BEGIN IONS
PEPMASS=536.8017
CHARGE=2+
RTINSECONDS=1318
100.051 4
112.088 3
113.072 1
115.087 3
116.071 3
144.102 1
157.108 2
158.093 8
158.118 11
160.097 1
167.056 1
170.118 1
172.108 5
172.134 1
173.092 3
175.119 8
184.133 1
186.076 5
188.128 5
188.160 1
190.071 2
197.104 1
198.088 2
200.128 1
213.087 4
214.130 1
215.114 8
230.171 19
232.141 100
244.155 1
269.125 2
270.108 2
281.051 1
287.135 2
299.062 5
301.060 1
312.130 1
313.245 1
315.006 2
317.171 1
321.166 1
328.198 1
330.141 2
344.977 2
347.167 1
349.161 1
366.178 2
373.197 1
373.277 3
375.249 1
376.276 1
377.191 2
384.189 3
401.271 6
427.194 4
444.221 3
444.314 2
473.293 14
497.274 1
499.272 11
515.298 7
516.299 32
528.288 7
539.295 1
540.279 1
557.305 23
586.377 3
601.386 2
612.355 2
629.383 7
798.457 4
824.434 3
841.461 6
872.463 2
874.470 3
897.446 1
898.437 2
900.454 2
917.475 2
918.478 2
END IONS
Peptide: [TMT6plex]-R[Deamidated]ELPDGR
How sure: probable
Other possibilities: none found
Mods: a TMT 6/10/11-plex tag on the N-terminus and citrullination on R1; Chemical formula: C42[13C]4H78N13[15N]O15; Calculated mass: 1071.5876 Da; Precursor error: +1.2 ppm; Matched intensity: 65%; Bonds covered: 5 of 6; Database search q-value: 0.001; Source protein: Titin (Ttn, A2ASS6); Protein's organism: Mus musculus; Observed mass: 1071.589 Da; Order taken from the database: R1-E2
Peak assignments: 175.119 [y1], 232.141 [y2], 347.167 [y3], 444.221 [y4], 557.305 [y5], 516.299 [b2], 629.383 [b3], 841.461 [b5], 157.108 [y1-18], 158.093 [y1-17], 214.130 [y2-18], 215.114 [y2-17], 330.141 [y3-17], 427.194 [y4-17], 539.295 [y5-18], 540.279 [y5-17], 499.272 [b2-17], 612.355 [b3-17], 824.434 [b5-17], 601.386 [a3], 528.288 [precursor-17^2+], 213.087 [internal PD], 270.108 [internal PDG], 112.088 [R-17 immonium], 230.171 [whole tag]

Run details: The sample comes from Mus musculus. Proteins were digested with trypsin. Acquired on Q Exactive with HCD.